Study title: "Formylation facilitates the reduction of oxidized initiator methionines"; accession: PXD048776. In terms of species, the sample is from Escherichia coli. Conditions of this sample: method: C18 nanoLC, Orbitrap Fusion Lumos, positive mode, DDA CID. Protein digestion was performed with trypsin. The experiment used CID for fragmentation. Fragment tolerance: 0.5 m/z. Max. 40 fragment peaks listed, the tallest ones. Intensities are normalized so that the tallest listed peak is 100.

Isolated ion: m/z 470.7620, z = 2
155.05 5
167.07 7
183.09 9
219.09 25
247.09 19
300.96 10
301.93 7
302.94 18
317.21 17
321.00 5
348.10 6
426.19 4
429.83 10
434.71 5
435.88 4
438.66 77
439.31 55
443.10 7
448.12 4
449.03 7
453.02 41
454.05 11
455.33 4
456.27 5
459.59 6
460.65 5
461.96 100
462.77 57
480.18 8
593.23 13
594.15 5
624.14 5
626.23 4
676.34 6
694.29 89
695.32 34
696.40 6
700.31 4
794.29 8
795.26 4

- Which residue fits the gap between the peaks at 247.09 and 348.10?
  The separation is 101.01, consistent with threonine (T) at residue mass 101.05.

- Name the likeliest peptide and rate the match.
  M[Oxidation]VTLYGIK
Certainty: near certain

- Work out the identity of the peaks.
  y3 = 317.21; y4 = 480.18; y5 = 593.23; y6 = 694.29; b2 = 247.09; b3 = 348.10; b5 = 624.14; b7 = 794.29; y6-H2O = 676.34; b4-H2O = 443.10; a2 = 219.09; p-H2O++ = 461.96; y5 isotope = 594.15; y6 isotope = 695.32; b7 isotope = 795.26